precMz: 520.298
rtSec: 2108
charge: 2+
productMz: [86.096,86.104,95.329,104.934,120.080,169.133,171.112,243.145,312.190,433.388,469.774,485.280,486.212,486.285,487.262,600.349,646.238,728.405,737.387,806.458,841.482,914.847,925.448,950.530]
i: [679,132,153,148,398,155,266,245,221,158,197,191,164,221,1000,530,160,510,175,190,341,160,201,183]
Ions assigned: L/I immonium at 86.096; a2 at 171.112; b3 at 312.190; y9++ at 469.774; y5 at 487.262; y6 at 600.349; y7 at 728.405; y8 at 841.482
Ranked matches:
#1 TPLQLPSGAR, 0.99
Chemical formula: C45H78N14O14; Calculated monoisotopic mass: 1038.5822 Da; Intensity explained: 55%; Backbone bonds with an ion: 5 of 9

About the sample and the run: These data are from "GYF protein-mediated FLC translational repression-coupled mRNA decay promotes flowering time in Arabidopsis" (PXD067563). Sample source (organism): Arabidopsis thaliana. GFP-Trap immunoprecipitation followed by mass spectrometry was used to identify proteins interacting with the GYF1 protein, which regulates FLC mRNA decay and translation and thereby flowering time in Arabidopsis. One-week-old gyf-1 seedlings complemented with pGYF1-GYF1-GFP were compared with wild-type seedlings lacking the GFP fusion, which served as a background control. Sample details: material: seedlings; time: 1 week old; genotype: gyf-1 complemented with pGYF1-GYF1-GFP; treatment: GFP-Trap pull-down; extract: GFP-Trap immunoprecipitate, on-bead digest. The peptides result from digestion with trypsin. Precursors were fragmented using HCD; instrument: Orbitrap Eclipse.